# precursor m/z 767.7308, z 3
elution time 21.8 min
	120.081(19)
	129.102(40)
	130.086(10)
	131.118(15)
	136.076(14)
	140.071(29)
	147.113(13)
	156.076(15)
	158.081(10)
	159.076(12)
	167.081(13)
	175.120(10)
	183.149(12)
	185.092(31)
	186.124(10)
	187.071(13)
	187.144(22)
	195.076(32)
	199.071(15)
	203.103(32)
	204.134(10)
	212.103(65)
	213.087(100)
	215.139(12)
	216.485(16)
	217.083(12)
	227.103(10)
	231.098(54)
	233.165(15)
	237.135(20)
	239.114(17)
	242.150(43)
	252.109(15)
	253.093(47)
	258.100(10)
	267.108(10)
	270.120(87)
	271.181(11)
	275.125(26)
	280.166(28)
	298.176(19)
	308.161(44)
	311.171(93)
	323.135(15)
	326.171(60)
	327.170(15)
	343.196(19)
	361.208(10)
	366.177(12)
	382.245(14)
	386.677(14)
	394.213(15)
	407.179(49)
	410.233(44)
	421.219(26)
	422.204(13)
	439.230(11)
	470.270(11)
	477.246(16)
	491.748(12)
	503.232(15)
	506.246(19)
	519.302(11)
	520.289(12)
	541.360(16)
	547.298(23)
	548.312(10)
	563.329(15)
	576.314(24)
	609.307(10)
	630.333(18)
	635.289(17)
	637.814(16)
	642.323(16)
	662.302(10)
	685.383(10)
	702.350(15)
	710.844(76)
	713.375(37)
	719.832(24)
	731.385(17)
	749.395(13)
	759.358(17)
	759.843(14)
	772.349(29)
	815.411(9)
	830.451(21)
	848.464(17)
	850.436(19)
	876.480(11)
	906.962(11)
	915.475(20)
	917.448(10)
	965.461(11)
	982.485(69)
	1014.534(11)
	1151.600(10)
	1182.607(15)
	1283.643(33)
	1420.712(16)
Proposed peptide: ETIQPNVVHTTVPIHEVHHN - 0.99
PTMs: none; Chemical formula: C101H157N31O31; Calculated monoisotopic mass: 2300.1662 Da; Mass error: +1.9 ppm; Intensity explained: 46%; Bond coverage: 11 of 19; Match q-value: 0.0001; From protein: Allergen (AA0117_g257, A0A177DTM5); Protein positions: 143-162; Neutral mass: 2300.171 Da
Peak identities: 213.087: b2-H2O | 311.171: internal PNV | 270.120: y2 | 982.485: y8 | 326.171: b3-H2O | 231.098: b2 | 407.179: y3 | 253.093: y2-NH3 | 713.375: internal PIHEVH | 1283.643: y11 | 203.103: a2 | 772.349: y6 | 280.166: internal TVP-H2O | 576.314: internal PIHEV | 547.298: internal PNVVH | 915.475: y16^2+ | 298.176: internal TVP | 343.196: internal TIQ | 506.246: y4 | 635.289: y5 | 1420.712: y12 | 477.246: internal PIHE | 642.323: y11^2+ | 702.350: y12-NH3^2+ | 503.232: internal HEVH | 1182.607: y10 | 252.109: y2-H2O | 386.677: y6^2+ | 491.748: y8^2+ | 366.177: internal HEV | 906.962: y16-NH3^2+ | 439.230: internal QPNV | 965.461: y8-NH3

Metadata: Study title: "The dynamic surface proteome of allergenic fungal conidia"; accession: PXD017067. Sample conditions: organism: Alternaria alternata; material: resting conidia. Proteins were subjected to digestion with trypsin. Acquisition instrument: Q Exactive.